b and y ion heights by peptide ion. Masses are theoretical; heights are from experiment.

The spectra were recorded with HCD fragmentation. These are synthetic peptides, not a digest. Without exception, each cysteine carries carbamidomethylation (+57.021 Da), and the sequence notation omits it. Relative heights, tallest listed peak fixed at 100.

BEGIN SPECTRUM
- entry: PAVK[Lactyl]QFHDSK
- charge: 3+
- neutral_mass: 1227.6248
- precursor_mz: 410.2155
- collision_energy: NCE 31
M/Z	int	assignment
147.11	83	y1+
169.10	60	b2+
234.14	100	y2+
243.62	2	y4++
268.17	1	b3+
317.15	6	y5++
372.21	2	b6++
468.28	25	b4+
481.24	29	y7++
498.25	74	b8++
530.77	18	y8++
541.77	9	b9++
596.34	15	b5+
633.30	9	y5+
743.41	7	b6+
761.36	7	y6+
880.47	11	b7+
961.47	18	y7+
END SPECTRUM

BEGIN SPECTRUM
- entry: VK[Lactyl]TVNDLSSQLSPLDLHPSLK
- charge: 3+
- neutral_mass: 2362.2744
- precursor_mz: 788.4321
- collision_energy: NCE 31
M/Z	int	assignment
147.11	69	y1+
174.12	12	y3++
201.12	46	b3++
260.20	5	y2+
300.19	100	b2+
307.68	2	b5++
347.23	16	y3+
365.19	22	b6++
401.24	47	b3+
421.73	36	b7++
444.28	85	y4+
465.25	27	b8++
508.77	13	b9++
510.30	38	y9++
553.81	27	y10++
581.34	23	y5+
610.36	3	y11++
614.35	3	b5+
629.34	8	b11++
694.42	18	y6+
729.38	72	b6+
835.44	5	b15++
842.46	15	b7+
922.54	12	y8+
929.49	11	b8+
960.51	12	b17++
1019.59	94	y9+
1032.55	17	y19++
1106.62	73	y10+
1132.61	1	y20++
1144.58	7	b10+
1219.70	31	y11+
1257.67	3	b11+
1344.70	1	b12+
1434.80	10	y13+
1521.83	10	y14+
END SPECTRUM

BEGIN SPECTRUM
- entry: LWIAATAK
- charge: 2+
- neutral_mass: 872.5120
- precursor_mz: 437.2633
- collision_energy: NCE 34
M/Z	int	assignment
147.11	68	y1+
218.15	31	y2+
300.17	49	b2+
319.20	40	y3+
390.23	33	y4+
461.27	65	y5+
574.36	100	y6+
760.44	27	y7+
END SPECTRUM

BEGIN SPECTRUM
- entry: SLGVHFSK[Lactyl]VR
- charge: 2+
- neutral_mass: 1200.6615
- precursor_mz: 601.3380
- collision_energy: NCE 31
M/Z	int	assignment
175.12	35	y1+
201.12	30	b2+
258.14	69	b3+
274.19	8	y2+
357.21	8	b4+
423.24	100	y6++
472.77	12	y7++
474.30	7	y3+
494.27	24	b5+
501.28	44	y8++
557.82	10	y9++
561.34	50	y4+
641.34	8	b6+
708.40	88	y5+
728.37	6	b7+
845.46	87	y6+
928.49	1	b8+
944.53	5	y7+
1001.55	31	y8+
1027.56	3	b9+
1114.64	1	y9+
END SPECTRUM

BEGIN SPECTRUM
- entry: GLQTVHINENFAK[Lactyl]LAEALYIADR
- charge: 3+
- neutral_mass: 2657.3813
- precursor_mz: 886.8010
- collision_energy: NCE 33
M/Z	int	assignment
171.11	7	b2+
175.12	55	y1+
181.10	8	y3++
290.15	11	y2+
299.17	5	b3+
361.18	15	y3+
400.22	3	b4+
474.27	20	y4+
499.29	2	b5+
553.78	3	b10++
627.32	6	b11++
636.35	13	b6+
637.33	45	y5+
662.84	1	b12++
749.43	14	b7+
750.41	37	y6+
762.89	5	b13++
819.44	2	b14++
821.45	43	y7+
863.47	7	b8+
950.49	56	y8+
992.52	11	b9+
1021.53	100	y9+
1106.56	18	b10+
1134.62	52	y10+
1253.63	15	b11+
1324.66	41	b12+
1334.73	18	y11+
1405.77	8	y12+
1524.78	11	b13+
END SPECTRUM

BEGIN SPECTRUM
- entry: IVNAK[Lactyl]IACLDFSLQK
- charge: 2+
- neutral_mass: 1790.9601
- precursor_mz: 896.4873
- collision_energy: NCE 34
M/Z	int	assignment
147.11	23	y1+
213.16	85	b2+
275.17	34	y2+
327.20	100	b3+
388.26	36	y3+
398.24	62	b4+
475.29	65	y4+
598.36	43	b5+
622.36	73	y5+
711.44	7	b6+
737.38	43	y6+
850.47	24	y7+
END SPECTRUM

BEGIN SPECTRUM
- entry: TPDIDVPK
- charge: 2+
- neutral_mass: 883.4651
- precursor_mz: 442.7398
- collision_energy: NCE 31
M/Z	int	assignment
147.11	25	y1+
244.17	68	y2+
286.18	2	y5++
314.13	10	b3+
343.23	20	y3+
392.22	100	y7++
427.22	1	b4+
458.26	11	y4+
542.25	11	b5+
571.34	20	y5+
686.37	40	y6+
738.37	2	b7+
783.42	19	y7+
END SPECTRUM

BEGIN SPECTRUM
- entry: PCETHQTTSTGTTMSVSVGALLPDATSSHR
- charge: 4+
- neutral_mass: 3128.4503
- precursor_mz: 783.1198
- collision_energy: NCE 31
M/Z	int	assignment
175.12	28	y1+
312.18	3	y2+
329.67	3	y6++
377.15	1	b6++
387.13	2	b3+
387.18	5	y7++
399.21	4	y3+
427.68	4	b7++
435.71	27	y8++
486.24	17	y4+
492.25	15	y9++
587.29	8	y5+
600.75	3	b11++
658.33	30	y6+
701.80	4	b13++
753.30	11	b6+
759.38	3	y23+++
767.32	14	b14++
773.35	6	y7+
810.84	1	b15++
854.35	8	b7+
870.41	100	y8+
903.89	12	b17++
955.39	1	b8+
965.49	5	y19++
983.49	40	y9+
1011.47	3	y29+++
1042.43	2	b9+
1096.57	6	y10+
1143.47	2	b10+
1167.61	2	y11+
1200.49	6	b11+
1224.63	4	y12+
1236.57	1	b24++
1301.54	1	b12+
1322.62	1	b26++
1410.73	3	y14+
END SPECTRUM

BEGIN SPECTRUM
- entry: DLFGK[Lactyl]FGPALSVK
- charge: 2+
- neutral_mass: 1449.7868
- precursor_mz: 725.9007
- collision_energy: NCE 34
M/Z	int	assignment
147.11	16	y1+
229.12	46	b2+
246.18	6	y2+
333.21	29	y3+
376.19	9	b3+
433.21	8	b4+
446.30	12	y4+
509.80	5	y9++
517.33	2	y5+
538.31	1	y10++
611.85	2	y11++
614.39	28	y6+
633.32	6	b5+
671.41	81	y7+
780.39	2	b6+
818.48	100	y8+
837.41	1	b7+
1018.59	18	y9+
1075.61	57	y10+
1222.68	16	y11+
END SPECTRUM

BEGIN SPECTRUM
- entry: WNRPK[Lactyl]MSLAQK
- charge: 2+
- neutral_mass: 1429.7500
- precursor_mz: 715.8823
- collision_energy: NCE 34
M/Z	int	assignment
147.11	58	y1+
275.17	22	y2+
301.13	4	b2+
346.21	19	y3+
377.70	5	b5++
457.23	4	b3+
486.74	25	b7++
543.28	10	b8++
546.32	6	y5+
578.80	12	b9++
622.84	6	y10++
754.40	6	b5+
885.44	11	b6+
972.47	35	b7+
974.53	8	y8+
1085.56	33	b8+
1156.59	100	b9+
1284.65	48	b10+
END SPECTRUM